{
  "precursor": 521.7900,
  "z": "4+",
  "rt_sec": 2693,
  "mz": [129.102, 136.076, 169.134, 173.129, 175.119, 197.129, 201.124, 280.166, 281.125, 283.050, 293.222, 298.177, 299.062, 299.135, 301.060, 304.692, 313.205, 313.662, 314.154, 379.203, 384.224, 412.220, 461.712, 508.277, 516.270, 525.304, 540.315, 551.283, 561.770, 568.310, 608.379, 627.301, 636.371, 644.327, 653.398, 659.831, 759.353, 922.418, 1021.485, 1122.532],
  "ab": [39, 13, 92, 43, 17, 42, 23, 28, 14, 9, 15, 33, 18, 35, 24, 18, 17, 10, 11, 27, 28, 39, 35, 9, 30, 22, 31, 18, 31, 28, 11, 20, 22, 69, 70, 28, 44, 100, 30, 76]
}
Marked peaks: 175.119: y1 +R | 516.270: y4 +HGF | 644.327: y5 +Q | 759.353: y6 +D | 922.418: y7 +Y | 461.712: y7^2 | 1021.485: y8 +V | 1122.532: y9 +T | 561.770: y9^2 | 659.831: y11^2 +PV | 540.315: b5 | 653.398: b6 +I | 627.301: y5-NH3 | 314.154: y5-NH3^2 | 636.371: b6-NH3 | 169.134: internal PV-CO | 173.129: internal VT-CO | 197.129: internal PV | 201.124: internal VT | 280.166: internal PVT-H2O | 281.125: internal PSN-H2O | 298.177: internal PVT | 299.135: internal PSN | 412.220: internal PSNI | 525.304: internal PSNIL | 136.076: imm(Y)
Candidate: IKPSNILPVTVYDQHGFR
How sure: 0.99
Other candidates: none
Chemical formula: C96H150N26O26
Error: +4.5 ppm
Explained intensity: 79%
Backbone bonds with an ion: 10 of 17
Protein's organism: Homo sapiens
Neutral mass: 2083.131 Da
Order taken from the database: I1-N5, P8-V9, H15-F17

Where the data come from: Taxonomy: Homo sapiens. Fragmentation method: HCD.